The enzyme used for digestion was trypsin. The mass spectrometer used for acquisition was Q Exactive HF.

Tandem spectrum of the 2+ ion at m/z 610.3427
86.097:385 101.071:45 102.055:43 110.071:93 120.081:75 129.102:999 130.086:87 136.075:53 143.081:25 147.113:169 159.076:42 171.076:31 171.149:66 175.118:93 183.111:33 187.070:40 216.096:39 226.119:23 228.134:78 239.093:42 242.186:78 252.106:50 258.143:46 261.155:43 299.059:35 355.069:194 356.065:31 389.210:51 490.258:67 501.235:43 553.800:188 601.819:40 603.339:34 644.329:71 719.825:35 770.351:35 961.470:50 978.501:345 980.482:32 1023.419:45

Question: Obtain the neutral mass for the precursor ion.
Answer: The neutral mass is 1218.671 Da, from (m/z − 1.00728) × 2.

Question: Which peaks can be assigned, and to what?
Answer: 147.113 y1, 389.210 y3, 490.258 y4, 603.339 y5, 978.501 y9, 553.800 y10^2+, 242.186 b2, 129.102 y1-18, 130.086 y1-17, 258.143 y2-17, 961.470 y9-17, 216.096 internal TN, 86.097 imm. L/I, 101.071 imm. Q, 120.081 imm. F

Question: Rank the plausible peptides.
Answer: LKGGNFLTNQK
Estimated confidence: confident, 99%
Other candidates: none in contention